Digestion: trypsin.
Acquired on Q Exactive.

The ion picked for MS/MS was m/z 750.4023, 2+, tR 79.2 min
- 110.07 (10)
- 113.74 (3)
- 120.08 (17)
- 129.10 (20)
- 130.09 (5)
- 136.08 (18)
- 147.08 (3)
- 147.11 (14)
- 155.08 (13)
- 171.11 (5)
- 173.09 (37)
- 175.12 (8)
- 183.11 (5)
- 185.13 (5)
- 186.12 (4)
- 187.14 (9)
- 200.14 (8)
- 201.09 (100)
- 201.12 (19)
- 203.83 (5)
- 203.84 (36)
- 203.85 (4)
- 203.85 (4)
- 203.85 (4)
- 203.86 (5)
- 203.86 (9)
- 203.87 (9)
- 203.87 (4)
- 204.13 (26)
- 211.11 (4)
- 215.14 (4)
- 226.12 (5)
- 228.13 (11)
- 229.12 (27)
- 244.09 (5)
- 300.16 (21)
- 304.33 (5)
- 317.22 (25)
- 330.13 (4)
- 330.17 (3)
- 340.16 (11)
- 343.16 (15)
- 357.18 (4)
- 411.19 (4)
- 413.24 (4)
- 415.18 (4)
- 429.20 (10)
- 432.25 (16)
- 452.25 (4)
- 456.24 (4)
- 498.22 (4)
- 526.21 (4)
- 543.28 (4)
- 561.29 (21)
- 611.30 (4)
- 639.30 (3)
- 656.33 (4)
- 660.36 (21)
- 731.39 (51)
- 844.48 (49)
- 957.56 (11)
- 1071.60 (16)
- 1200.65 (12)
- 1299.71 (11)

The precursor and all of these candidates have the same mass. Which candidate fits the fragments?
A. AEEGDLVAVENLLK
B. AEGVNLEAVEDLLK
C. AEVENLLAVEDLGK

AEVENLLAVEDLGK, labeled C. b and y ions matched in the spectrum: 4 for A, 4 for B and 16 for C.

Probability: 0.99
Fragment assignments: 147.11 is y1+ | 204.13 is y2+ | 317.22 is y3+ | 432.25 is y4+ | 561.29 is y5+ | 660.36 is y6+ | 731.39 is y7+ | 844.48 is y8+ | 957.56 is y9+ | 1071.60 is y10+ | 1200.65 is y11+ | 1299.71 is y12+ | 201.09 is b2+ | 300.16 is b3+ | 429.20 is b4+ | 656.33 is b6+ | 129.10 is y1-H2O+ | 130.09 is y1-NH3+ | 186.12 is y2-H2O+ | 543.28 is y5-H2O+ | 411.19 is b4-H2O+ | 526.21 is b5-NH3+ | 639.30 is b6-NH3+ | 173.09 is a2+ | 171.11 is AV internal | 185.13 is LA internal | 200.14 is NL-CO internal | 201.12 is EV-CO internal | 211.11 is EV-H2O internal | 228.13 is NL internal | 229.12 is EV internal | 244.09 is EN internal | 343.16 is VEN internal | 357.18 is ENL internal | 413.24 is LAVE internal | 415.18 is AVED internal | 456.24 is VENL internal